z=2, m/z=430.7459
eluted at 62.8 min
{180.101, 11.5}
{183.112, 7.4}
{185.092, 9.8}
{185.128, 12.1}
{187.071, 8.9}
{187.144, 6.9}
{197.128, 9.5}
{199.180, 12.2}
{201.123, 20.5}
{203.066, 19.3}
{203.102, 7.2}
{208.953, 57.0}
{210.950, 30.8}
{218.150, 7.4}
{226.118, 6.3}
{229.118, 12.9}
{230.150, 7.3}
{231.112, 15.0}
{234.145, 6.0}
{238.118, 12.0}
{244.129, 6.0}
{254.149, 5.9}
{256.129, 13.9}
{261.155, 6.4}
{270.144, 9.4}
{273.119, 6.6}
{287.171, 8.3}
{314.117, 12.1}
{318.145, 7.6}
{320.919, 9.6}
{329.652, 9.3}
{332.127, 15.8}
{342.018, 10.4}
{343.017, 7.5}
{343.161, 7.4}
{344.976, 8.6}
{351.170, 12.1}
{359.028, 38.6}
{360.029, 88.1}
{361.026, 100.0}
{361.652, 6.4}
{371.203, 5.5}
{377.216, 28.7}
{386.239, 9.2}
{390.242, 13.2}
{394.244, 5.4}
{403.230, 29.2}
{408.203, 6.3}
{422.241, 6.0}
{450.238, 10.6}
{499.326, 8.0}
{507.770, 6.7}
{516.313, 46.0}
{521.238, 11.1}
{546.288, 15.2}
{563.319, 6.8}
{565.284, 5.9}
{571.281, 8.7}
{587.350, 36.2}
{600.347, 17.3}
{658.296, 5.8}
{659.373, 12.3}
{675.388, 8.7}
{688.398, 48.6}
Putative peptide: ATTALLDR - confident
PTMs: none | Protein match: Ribosome-recycling factor (frr, Q8KC49) | Organism: Chlorobaculum tepidum | Measured neutral mass: 859.477 Da | Stretches of unproven order: A1-T2, L6-R8
What each peak is: y6+ 688.398, y4+ 516.313, y5+ 587.350, y3+ 403.230, b3-H2O+ 256.129, y2-NH3+ 273.119

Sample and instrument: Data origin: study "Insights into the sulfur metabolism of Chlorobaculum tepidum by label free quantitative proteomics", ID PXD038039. Organism: Chlorobaculum tepidum TLS. Sample details: material: whole cell lysate; time: 40 hours post incubation. Digest: trypsin. How were the ions fragmented? By HCD.